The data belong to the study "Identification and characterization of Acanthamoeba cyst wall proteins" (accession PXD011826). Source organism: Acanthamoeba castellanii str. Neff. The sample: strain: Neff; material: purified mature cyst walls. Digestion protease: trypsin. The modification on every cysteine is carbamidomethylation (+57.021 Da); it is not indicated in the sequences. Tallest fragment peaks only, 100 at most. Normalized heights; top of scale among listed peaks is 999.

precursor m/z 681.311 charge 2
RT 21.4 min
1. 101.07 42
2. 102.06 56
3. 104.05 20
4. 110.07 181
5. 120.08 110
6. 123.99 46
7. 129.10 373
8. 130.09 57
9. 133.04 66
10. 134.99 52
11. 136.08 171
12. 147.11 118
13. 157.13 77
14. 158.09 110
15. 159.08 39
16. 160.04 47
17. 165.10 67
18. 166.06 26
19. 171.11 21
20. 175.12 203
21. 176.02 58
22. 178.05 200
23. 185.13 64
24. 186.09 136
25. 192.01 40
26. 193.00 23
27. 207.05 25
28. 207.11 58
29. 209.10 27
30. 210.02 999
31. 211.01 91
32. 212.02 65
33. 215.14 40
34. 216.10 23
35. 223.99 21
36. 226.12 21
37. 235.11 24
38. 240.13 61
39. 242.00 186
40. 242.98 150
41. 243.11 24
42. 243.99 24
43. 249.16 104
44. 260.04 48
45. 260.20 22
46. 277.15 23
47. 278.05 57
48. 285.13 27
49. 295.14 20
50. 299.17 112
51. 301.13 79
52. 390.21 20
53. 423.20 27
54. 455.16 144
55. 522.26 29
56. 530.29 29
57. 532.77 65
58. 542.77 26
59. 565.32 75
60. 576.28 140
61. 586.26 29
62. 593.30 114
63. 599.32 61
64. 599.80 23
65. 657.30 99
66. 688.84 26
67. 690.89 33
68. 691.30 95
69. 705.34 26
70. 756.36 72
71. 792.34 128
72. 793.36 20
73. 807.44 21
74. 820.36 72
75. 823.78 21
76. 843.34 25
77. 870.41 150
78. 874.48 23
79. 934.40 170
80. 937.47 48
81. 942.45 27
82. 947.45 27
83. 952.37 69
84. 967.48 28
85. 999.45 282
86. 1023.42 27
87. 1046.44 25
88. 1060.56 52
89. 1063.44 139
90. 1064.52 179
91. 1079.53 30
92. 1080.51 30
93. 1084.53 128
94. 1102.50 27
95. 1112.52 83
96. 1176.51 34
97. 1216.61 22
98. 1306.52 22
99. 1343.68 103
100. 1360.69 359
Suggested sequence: NALENYAYTM[+15.9949]R
Posterior probability: 99%
PTMs: oxidation on M10; Molecular formula: C58H88N16O20S; Calculated mass: 1360.6082 Da; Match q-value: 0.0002; Observed mass: 1360.607 Da; Order not shown by the fragments: N1-A2, T9-M10
Explained peaks: 102.06 immonium E; 104.05 immonium M; 136.08 immonium Y; 158.09 a2; 175.12 y1; 186.09 b2; 299.17 b3; 423.20 y3; 522.26 y4-64; 586.26 y4; 657.30 y5; 756.36 y6-64; 820.36 y6; 870.41 y7-64; 934.40 y7; 999.45 y8-64; 1046.44 y8-17; 1063.44 y8; 1176.51 y9